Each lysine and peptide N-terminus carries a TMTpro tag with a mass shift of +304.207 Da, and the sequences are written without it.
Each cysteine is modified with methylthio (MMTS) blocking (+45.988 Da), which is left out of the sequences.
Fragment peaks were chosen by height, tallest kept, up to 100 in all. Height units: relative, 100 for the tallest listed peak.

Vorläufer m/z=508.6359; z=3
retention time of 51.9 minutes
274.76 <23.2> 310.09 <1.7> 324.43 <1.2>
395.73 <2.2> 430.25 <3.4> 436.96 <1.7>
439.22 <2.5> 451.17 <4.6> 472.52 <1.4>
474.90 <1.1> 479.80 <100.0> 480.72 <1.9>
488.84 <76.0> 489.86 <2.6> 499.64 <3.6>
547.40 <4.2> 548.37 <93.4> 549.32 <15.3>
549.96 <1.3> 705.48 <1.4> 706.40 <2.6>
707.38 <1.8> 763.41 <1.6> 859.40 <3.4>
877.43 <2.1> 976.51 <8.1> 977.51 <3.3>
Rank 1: GDVDVSVPK - 0.85 or SRQNWPK - 0.10
Different peptides fit this precursor.
Elemental formula: C55[13C]14H116N12[15N]4O21
Monoisotopic mass: 1522.8852 Da
Mass error: +0.4 ppm
Matched intensity: 92%
Order taken from the database: G1-V5
Peak labels under the best match: 451.17 y_1, 548.37 y_2, 274.76 y_2 2+, 395.73 b_5 2+, 877.43 b_6, 439.22 b_6 2+, 976.51 b_7, 488.84 b_7 2+, 859.40 b_6-H2O, 430.25 b_6-H2O 2+, 479.80 b_7-H2O 2+, 549.32 y_2 isotope, 977.51 b_7 isotope

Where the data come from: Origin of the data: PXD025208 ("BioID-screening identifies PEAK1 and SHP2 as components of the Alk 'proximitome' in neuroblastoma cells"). Organism: Homo sapiens. Experimental condition: strain: neuroblastoma cell line expressing inducible ALK-BirA*; material: cells; extract: streptavidin pull-down of biotinylated proteins. The peptides result from digestion with trypsin. For these measurements the instrument was Orbitrap Fusion Lumos and fragmentation was done by CID. Fragments were measured at unit resolution, so match them within 0.5 m/z.